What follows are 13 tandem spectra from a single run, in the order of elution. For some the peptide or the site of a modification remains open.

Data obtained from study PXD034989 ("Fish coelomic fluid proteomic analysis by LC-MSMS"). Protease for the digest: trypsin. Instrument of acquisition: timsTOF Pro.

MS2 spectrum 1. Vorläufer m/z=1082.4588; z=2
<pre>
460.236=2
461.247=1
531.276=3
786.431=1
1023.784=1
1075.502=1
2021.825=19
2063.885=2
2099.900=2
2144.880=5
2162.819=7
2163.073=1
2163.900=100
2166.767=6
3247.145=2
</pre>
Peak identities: 460.236 [y4] | 531.276 [y5] | 786.431 [y8] | 1075.502 [y10] | 2021.825 [y18] | 2163.900 [precursor]
Peptide: AAPAEEEM[Oxidation]DEC[Carbamidomethyl]EAALASEPK (confidence 0.90)
Residues the ladder does not order: P3-E10, C11-E12, A13-L15, S17-K20

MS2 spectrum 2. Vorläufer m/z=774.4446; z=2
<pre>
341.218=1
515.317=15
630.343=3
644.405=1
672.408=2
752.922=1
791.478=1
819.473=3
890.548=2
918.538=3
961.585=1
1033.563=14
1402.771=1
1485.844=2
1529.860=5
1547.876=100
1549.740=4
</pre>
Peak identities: 515.317 [y5] | 630.343 [y6] | 644.405 [a6] | 672.408 [b6] | 791.478 [a7] | 819.473 [b7] | 890.548 [a8] | 918.538 [b8] | 1033.563 [b9] | 1547.876 [precursor]
Peptide: RTVTLTFVDPTGIK (confidence 0.90)
Residues the ladder does not order: R1-T6, P10-K14

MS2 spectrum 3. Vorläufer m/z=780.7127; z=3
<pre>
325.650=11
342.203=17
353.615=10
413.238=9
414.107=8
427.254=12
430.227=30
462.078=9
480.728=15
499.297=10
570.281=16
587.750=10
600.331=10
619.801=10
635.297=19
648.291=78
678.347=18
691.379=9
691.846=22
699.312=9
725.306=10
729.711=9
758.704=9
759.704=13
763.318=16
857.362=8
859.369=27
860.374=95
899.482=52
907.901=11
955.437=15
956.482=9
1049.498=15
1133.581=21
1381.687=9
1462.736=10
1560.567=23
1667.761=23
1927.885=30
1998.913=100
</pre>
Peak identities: 342.203 [b3] | 413.238 [b4] | 648.291 [y6] | 763.318 [y7] | 860.374 [y8] | 907.901 [y17^2] | 955.437 [y18-18^2] | 1049.498 [y20^2] | 1381.687 [b13] | 1462.736 [b14-18] | 1667.761 [y16] | 1927.885 [y18] | 1998.913 [y19]
Peptide: ELVALM[Oxidation]SALHDGQVPDPSDSSR (confidence 0.90)
Residues the ladder does not order: E1-L2, S7-Q13, P17-R22

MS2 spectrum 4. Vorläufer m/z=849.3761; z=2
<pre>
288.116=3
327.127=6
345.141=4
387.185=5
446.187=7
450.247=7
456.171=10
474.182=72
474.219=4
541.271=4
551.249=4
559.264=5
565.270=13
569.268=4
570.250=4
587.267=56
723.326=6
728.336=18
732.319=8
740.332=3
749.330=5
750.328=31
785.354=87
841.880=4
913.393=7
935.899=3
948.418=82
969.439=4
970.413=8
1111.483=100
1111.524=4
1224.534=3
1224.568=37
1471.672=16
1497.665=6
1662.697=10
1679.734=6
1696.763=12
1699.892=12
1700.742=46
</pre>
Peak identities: 565.270 [b5] | 728.336 [b6] | 785.354 [b7] | 913.393 [y7] | 970.413 [y8]
Peptide: NHIAEYGQGVC[Carbamidomethyl]MYR (confidence 0.60)

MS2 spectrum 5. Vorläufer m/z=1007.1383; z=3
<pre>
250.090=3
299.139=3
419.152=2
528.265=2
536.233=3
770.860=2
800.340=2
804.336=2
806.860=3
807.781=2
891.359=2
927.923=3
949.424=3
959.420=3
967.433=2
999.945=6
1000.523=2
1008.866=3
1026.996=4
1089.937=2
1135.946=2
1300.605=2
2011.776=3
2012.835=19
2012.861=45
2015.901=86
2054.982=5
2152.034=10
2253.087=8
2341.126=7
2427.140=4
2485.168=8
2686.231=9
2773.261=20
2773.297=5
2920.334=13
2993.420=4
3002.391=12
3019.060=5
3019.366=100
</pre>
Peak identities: 536.233 [b5] | 949.424 [b10-18] | 967.433 [b10] | 1026.996 [y18^2] | 2152.034 [y19] | 2253.087 [y20] | 2427.140 [y22] | 2686.231 [y25] | 2773.261 [y26] | 2920.334 [y27]
Peptide: VFSSDGSSTVTVQLAADTHHFDVNQDNK (confidence 0.90)
Residues the ladder does not order: S4-D5, T11-K28

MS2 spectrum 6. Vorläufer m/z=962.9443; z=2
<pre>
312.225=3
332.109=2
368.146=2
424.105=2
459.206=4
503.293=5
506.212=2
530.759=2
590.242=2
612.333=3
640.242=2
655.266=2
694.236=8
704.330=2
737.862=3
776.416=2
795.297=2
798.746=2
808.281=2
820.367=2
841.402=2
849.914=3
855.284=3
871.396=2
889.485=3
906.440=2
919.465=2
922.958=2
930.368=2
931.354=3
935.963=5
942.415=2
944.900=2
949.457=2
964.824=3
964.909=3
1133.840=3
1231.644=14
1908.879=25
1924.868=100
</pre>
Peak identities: 503.293 [y4] | 694.236 [b6] | 776.416 [y6] | 889.485 [y7] | 931.354 [b9-18] | 1231.644 [y11] | 1924.868 [precursor]
Peptide: SPSMMC[Carbamidomethyl]PGTSLC[Carbamidomethyl]ISQIR (confidence 0.90)
Residues the ladder does not order: S1-C6, P7-S10, C12-I13, S14-R17

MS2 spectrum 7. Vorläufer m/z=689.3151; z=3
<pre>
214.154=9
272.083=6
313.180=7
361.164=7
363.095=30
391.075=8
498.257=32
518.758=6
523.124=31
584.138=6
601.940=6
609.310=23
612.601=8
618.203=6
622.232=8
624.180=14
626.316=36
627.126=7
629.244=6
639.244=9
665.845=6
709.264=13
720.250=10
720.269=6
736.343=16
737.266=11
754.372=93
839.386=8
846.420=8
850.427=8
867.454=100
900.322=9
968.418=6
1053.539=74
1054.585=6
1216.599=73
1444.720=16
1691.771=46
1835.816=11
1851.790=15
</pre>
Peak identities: 363.095 [int. SC[Carbamidomethyl]D] | 498.257 [y3] | 518.758 [y7-17^2] | 523.124 [int. C[Carbamidomethyl]SC[Carbamidomethyl]D] | 622.232 [b5] | 626.316 [y4] | 709.264 [a6] | 737.266 [b6] | 754.372 [y5] | 850.427 [y6-17] | 867.454 [y6] | 968.418 [y14-17^2] | 1053.539 [y7] | 1216.599 [y8] | 1444.720 [y10] | 1691.771 [y12] | 1851.790 [y13]
Peptide: LTC[Carbamidomethyl]SC[Carbamidomethyl]DIYWLQQWHR (confidence 0.99)
Residues the ladder does not order: L1-T2, S4-C5, W13-R15

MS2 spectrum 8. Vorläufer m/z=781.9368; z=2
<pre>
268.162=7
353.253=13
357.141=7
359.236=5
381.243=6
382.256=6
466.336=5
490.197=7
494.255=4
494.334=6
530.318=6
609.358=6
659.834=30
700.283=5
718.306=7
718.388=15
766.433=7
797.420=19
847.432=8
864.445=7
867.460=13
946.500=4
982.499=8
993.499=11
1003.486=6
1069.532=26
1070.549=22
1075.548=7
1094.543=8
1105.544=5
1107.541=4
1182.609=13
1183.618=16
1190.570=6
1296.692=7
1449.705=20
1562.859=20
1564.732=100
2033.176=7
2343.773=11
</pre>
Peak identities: 268.162 [b3] | 353.253 [a4] | 381.243 [b4] | 466.336 [a5] | 494.334 [b5] | 609.358 [y5] | 766.433 [b8] | 797.420 [y7] | 982.499 [y9] | 1069.532 [y10] | 1182.609 [y11] | 1183.618 [y11 M+1] | 1562.859 [precursor]
Peptide: APVIISNAGMFTTIK (confidence 0.90)
Residues the ladder does not order: A1-V3, N7-A8, G9-M10, F11-K15
Further peaks fit a co-eluting peptide: DMKDEVEEMVLAR (2+, m/z 782.87): 359.236 [y3] | 490.197 [b4] | 718.306 [b6] | 718.388 [y6] | 847.432 [y7] | 946.500 [y8] | 1190.570 [y10] | 1449.705 [y12]

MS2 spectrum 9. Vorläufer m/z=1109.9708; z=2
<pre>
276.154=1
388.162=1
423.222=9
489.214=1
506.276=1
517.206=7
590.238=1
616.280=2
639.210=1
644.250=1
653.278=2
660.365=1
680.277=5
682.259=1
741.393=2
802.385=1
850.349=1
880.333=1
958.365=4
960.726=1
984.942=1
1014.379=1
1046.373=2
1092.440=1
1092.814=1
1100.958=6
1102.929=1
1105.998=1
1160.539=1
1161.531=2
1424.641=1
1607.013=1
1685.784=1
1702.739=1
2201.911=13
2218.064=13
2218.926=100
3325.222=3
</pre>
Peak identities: 276.154 [y2] | 388.162 [b3] | 423.222 [y3] | 489.214 [a4] | 517.206 [b4] | 680.277 [b5] | 958.365 [b7] | 1100.958 [precursor-18^2] | 1160.539 [y9] | 1424.641 [y11] | 1702.739 [y13] | 2218.926 [precursor]
Peptide: C[Carbamidomethyl]QVEYDYTTC[Carbamidomethyl]TFEVFEK (confidence 0.99)
Residues the ladder does not order: C1-V3, T9-V14, E16-K17

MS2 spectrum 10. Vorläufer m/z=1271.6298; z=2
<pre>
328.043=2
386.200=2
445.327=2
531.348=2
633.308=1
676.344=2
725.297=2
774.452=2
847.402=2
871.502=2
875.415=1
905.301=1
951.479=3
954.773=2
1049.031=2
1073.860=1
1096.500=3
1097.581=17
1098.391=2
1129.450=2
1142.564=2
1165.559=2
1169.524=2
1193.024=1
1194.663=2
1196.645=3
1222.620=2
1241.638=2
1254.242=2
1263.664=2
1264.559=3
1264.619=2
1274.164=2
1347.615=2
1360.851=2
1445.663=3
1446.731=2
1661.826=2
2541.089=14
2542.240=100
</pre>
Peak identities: 531.348 [y5] | 871.502 [y8] | 1096.500 [b9] | 1097.581 [y10] | 1165.559 [b10-18] | 1196.645 [y11] | 1445.663 [b12] | 1446.731 [y13] | 2542.240 [precursor]
Peptide: VC[Carbamidomethyl]LYLTSC[Carbamidomethyl]VSYVPEPENSALLK (confidence 0.60)

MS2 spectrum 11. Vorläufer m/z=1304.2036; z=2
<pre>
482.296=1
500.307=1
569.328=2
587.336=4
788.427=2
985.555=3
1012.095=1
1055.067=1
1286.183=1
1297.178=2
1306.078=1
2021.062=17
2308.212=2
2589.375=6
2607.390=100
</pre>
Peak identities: 482.296 [b5-18] | 500.307 [b5] | 569.328 [b6-18] | 587.336 [b6] | 788.427 [y7] | 2021.062 [y19] | 2308.212 [y22] | 2607.390 [precursor]
Peptide: VVTSLSPPTDLNVVSNPVTGELNVR (confidence 0.60)

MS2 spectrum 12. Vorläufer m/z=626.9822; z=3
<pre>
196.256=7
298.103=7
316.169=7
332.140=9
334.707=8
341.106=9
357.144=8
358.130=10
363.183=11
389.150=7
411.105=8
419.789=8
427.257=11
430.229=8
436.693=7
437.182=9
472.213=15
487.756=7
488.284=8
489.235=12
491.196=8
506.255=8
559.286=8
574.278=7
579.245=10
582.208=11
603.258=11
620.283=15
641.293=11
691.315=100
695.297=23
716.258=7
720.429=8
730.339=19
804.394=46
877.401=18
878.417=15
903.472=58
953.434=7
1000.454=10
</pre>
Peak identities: 316.169 [int. IAM] | 341.106 [b4-17] | 358.130 [b4] | 389.150 [int. MQE] | 472.213 [y4-17] | 489.235 [y4] | 603.258 [y5-17] | 620.283 [y5] | 641.293 [b7-18] | 691.315 [y6] | 730.339 [b8] | 804.394 [y7] | 877.401 [b9] | 903.472 [y8]
Peptide: NADGSLTAFVVIAMQEGR (confidence 0.90)
Residues the ladder does not order: N1-G4, S5-A8, Q15-R18

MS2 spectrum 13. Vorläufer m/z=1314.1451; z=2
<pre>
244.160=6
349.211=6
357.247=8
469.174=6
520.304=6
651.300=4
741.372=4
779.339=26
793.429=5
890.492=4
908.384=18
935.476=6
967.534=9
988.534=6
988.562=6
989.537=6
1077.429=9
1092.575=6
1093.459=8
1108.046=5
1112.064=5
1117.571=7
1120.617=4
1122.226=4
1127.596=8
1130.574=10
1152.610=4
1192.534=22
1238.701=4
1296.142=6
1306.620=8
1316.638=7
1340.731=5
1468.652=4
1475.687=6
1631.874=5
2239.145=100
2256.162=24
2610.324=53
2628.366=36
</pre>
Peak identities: 244.160 [y2] | 357.247 [y3] | 520.304 [y4] | 779.339 [b7-17] | 908.384 [b8-17] | 988.534 [y8] | 989.537 [y8 M+1] | 1093.459 [b10-17] | 1117.571 [y9] | 1192.534 [b11-17] | 2239.145 [y20]
Peptide: C[Carbamidomethyl]DIPPNVENAVITSEPEELYLPK (confidence 0.60)